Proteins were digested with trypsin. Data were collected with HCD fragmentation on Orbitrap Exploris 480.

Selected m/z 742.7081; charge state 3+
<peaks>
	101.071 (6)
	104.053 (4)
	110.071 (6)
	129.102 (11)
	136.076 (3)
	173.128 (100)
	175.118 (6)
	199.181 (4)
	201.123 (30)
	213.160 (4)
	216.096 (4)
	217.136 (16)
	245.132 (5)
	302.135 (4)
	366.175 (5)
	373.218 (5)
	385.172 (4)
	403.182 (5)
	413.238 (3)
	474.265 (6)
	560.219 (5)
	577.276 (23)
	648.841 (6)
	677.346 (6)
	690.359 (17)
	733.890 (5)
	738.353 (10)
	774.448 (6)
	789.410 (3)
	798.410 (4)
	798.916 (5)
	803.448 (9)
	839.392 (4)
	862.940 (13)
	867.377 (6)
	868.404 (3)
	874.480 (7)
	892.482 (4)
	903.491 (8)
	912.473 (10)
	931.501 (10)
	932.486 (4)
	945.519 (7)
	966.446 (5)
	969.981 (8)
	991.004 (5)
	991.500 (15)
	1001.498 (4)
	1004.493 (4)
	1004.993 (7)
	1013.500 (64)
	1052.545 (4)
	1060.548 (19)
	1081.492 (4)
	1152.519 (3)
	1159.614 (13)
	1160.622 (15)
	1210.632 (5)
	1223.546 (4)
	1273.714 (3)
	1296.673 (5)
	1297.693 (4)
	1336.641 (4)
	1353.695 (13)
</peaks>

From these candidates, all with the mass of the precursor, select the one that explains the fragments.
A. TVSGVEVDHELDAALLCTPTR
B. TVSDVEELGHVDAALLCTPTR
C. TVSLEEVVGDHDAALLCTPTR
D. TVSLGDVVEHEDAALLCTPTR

B = TVSDVEELGHVDAALLCTPTR. The counts of b and y ions that match are 12 for A, 22 for B, 12 for C and 12 for D.

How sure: almost certain
Ions assigned: 110.071 imm H | 173.128 a2+ | 175.118 y1+ | 201.123 b2+ | 302.135 int(VSD) | 373.218 y3+ | 385.172 b4-H2O+ | 403.182 b4+ | 474.265 y4+ | 577.276 y5+ | 648.841 y12++ | 677.346 y13++ | 690.359 y6+ | 733.890 y14++ | 789.410 y15-H2O++ | 798.410 y15++ | 798.916 y15++ isotope | 803.448 y7+ | 862.940 y16++ | 874.480 y8+ | 912.473 y17++ | 945.519 y9+ | 969.981 y18++ | 1004.493 y19-H2O++ | 1004.993 y19-NH3++ | 1013.500 y19++ | 1060.548 y10+ | 1159.614 y11+ | 1296.673 y12+ | 1353.695 y13+
Likely also present: VLLGSLEGAAITSVR (2+), giving 213.160 b2+ | 774.448 y8+ | 903.491 y9+ | 1160.622 y12+ | 1273.714 y13+